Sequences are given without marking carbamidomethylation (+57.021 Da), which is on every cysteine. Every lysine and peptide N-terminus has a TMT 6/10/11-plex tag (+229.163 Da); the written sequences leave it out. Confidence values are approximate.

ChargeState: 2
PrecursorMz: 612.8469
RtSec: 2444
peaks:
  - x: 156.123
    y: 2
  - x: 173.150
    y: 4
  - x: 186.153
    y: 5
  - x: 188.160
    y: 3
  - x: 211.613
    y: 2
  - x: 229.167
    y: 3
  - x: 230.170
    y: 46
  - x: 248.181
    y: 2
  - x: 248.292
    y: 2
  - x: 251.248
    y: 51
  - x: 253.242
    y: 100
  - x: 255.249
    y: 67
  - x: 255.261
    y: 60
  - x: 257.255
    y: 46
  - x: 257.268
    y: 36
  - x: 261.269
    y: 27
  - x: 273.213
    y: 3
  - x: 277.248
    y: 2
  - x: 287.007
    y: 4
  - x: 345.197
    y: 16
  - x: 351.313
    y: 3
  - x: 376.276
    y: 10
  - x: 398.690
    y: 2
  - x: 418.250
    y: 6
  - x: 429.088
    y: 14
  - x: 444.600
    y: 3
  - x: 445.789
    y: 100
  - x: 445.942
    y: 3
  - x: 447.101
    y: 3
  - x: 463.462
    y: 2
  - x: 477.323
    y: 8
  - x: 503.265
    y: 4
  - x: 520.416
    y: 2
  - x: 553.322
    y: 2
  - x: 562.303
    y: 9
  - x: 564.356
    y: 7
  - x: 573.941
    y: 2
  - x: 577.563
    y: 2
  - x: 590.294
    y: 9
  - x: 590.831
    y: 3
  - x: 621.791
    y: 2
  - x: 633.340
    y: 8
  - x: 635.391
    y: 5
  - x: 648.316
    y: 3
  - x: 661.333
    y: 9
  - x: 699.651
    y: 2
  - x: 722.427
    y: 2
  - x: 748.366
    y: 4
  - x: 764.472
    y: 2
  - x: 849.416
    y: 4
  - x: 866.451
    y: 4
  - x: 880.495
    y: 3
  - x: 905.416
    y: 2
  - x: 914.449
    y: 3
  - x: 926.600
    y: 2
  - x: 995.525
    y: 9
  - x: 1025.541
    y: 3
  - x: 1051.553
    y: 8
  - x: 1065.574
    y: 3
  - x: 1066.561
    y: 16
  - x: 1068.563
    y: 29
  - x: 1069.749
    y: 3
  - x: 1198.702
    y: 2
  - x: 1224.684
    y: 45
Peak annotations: y1 +K 376.276, y2 +T 477.323, y3 +S 564.356, y4 +A 635.391, y5 +S 722.427, y7 +TG 880.495, b1 +D 345.197, b3 +TG 503.265, b4 +S 590.294, b5 +A 661.333, b6 +S 748.366, b7 +T 849.416, a2 418.250, a4 562.303, a5 633.340, prec 1224.684, whole tag 230.170
Putative peptide: DTGSASTK (0.80); other (0.20)

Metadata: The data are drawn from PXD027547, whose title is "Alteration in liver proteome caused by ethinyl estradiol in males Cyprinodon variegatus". Species of origin: Cyprinodon variegatus. Sample conditions: run type: fraction series; material: liver; sex: male; TMT mix: 5 ethinyl estradiol 100 ng/L pools and 5 solvent control (DMSO) pools; time: 7 days exposure. Proteolysis: trypsin. Analysis was carried out on LTQ Orbitrap Elite.